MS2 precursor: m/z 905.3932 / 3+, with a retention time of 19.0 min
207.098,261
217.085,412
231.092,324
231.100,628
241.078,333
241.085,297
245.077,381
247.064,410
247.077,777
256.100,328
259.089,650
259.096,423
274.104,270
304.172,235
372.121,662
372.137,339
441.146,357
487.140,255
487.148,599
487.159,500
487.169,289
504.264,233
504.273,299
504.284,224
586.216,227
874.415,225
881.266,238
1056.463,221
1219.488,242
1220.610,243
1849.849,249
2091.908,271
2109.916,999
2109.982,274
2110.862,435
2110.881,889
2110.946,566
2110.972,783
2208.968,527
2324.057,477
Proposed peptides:
1. EEMDVGTDEEEETAKESTAEKDEL - about even
Interpreted peaks: 372.12 = b3-H2O; 259.09 = b2; 231.10 = a2; 487.15 = b4-H2O; 2110.95 = y19; 241.09 = b2-H2O; 274.10 = int. GTD; 1220.61 = y11; 1219.49 = y22-H2O++; 504.26 = y4; 586.22 = b5-H2O; 874.42 = y8-H2O

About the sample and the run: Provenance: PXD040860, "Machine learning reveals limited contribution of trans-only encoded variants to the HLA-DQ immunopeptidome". Source species: Homo sapiens. Conditions of this sample: run type: fraction series; strain: IHW09100; material: HLA-homozygous B lymphoblastoid cells; medium: RPMI with 15% fetal bovine serum and sodium pyruvate; extract: HLA-DQ-bound peptides (SPVL3 antibody affinity eluate); fraction: RP-HPLC fraction 19. The workflow contained no protease digestion step. Measured on TripleTOF 5600.